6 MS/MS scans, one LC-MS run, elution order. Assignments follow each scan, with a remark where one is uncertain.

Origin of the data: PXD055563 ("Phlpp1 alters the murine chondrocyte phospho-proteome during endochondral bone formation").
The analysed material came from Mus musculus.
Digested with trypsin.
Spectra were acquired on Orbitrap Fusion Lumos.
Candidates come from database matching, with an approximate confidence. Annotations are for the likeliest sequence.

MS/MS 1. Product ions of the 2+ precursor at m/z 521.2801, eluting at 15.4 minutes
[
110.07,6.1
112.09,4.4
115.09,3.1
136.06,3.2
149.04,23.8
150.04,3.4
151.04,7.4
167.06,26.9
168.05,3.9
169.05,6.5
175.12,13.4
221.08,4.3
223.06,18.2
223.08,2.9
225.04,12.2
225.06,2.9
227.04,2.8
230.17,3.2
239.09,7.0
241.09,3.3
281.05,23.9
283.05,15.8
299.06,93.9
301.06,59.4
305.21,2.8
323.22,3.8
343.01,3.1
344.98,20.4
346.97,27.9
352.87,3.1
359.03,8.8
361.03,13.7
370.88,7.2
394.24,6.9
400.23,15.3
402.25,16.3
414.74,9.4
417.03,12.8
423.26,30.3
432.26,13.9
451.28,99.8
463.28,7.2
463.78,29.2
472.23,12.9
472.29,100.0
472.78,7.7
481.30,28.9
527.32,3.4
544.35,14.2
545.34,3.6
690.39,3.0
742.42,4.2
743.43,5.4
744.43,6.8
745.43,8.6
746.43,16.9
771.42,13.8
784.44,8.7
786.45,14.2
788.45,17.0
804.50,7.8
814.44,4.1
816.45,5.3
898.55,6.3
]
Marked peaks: no ion series assigned
Likeliest peptide: no peptide assigned

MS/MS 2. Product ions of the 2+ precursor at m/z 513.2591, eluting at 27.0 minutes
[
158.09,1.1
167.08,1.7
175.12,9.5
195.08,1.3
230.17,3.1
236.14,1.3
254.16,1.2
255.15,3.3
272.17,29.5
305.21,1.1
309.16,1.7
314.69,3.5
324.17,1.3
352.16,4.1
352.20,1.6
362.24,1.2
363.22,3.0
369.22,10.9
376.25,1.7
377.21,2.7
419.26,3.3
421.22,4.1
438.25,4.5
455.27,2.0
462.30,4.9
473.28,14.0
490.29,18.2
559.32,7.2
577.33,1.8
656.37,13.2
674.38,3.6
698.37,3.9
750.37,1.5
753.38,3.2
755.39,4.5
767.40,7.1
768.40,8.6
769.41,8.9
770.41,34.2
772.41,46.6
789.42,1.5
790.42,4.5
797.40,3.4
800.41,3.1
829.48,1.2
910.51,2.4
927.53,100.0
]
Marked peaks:
* 158.09 = y1-NH3
* 175.12 = y1
* 254.16 = y2-H2O
* 255.15 = y2-NH3
* 272.17 = y2
* 305.21 = cleaved tag
* 362.24 = b1
* 419.26 = b2
* 438.25 = y4-H3PO4
* 462.30 = a3
* 490.29 = b3
* 656.37 = b5-H3PO4
Likeliest peptide: [+304.2071]-GGAPS[+79.9663]PR
How sure: 60%
Not ruled out: [+304.2071]-GAGPS[+79.9663]PR - 10%

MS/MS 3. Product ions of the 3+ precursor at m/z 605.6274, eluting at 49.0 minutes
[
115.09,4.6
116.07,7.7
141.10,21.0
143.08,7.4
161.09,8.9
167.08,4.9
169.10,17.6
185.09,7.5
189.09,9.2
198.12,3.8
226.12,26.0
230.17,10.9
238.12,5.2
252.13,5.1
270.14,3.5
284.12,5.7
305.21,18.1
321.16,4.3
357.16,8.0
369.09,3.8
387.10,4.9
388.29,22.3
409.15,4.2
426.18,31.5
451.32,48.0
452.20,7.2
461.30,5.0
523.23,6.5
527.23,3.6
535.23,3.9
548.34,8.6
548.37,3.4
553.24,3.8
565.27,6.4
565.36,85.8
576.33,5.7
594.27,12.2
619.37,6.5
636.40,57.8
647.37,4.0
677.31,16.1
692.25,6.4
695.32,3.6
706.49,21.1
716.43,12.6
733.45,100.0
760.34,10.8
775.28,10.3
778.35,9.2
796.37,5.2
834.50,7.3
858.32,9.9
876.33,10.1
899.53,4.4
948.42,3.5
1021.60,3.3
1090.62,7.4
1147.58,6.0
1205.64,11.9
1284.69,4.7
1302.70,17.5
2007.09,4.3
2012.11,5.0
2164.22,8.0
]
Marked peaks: no ion series assigned
Likeliest peptide: not identified

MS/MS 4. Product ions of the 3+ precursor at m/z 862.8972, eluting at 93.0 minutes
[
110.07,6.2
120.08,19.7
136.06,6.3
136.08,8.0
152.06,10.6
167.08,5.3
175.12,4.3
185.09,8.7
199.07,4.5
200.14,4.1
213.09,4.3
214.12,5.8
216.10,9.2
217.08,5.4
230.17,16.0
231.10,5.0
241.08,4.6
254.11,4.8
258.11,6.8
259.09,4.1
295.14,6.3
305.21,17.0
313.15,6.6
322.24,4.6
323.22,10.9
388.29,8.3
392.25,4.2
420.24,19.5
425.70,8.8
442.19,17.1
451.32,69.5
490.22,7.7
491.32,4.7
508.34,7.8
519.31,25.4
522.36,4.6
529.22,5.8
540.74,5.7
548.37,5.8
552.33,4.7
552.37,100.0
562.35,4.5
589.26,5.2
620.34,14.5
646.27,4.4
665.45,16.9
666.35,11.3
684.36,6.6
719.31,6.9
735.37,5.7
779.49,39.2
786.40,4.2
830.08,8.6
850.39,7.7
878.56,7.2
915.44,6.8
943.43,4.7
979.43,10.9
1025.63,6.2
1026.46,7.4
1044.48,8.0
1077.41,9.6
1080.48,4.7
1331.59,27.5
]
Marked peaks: no ion series assigned
Likeliest peptide: no peptide assigned

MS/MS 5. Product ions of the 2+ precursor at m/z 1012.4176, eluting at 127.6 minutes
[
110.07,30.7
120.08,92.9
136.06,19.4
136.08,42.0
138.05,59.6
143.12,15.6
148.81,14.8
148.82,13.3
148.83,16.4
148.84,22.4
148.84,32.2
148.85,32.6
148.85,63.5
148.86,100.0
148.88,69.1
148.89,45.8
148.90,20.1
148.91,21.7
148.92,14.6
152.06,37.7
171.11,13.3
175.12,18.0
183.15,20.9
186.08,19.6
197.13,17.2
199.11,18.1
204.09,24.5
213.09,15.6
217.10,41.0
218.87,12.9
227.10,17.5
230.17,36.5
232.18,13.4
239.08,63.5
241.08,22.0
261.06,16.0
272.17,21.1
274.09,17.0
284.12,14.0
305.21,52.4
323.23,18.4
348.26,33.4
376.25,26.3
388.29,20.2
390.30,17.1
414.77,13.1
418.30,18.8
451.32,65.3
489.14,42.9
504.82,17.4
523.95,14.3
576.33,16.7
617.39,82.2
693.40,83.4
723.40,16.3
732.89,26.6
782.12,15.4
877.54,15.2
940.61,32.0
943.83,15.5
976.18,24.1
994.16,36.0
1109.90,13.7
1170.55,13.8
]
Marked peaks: no ion series assigned
Likeliest peptide: unknown

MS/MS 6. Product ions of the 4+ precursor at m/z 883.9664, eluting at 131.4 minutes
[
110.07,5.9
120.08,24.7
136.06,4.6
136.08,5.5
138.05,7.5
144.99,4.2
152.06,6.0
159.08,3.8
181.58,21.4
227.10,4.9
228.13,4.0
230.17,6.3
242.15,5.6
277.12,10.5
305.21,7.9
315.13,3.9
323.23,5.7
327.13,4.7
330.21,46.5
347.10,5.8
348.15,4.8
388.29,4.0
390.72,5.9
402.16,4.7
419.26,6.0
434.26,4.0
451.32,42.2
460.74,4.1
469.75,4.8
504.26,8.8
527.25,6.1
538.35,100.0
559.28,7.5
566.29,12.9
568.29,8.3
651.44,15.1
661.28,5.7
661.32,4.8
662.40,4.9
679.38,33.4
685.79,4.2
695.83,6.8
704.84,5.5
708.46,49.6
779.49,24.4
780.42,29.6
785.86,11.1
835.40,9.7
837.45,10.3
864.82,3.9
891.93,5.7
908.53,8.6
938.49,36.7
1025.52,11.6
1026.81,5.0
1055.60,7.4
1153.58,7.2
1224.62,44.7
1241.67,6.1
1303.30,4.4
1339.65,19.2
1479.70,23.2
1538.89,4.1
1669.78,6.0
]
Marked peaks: no ion series assigned
Likeliest peptide: no peptide assigned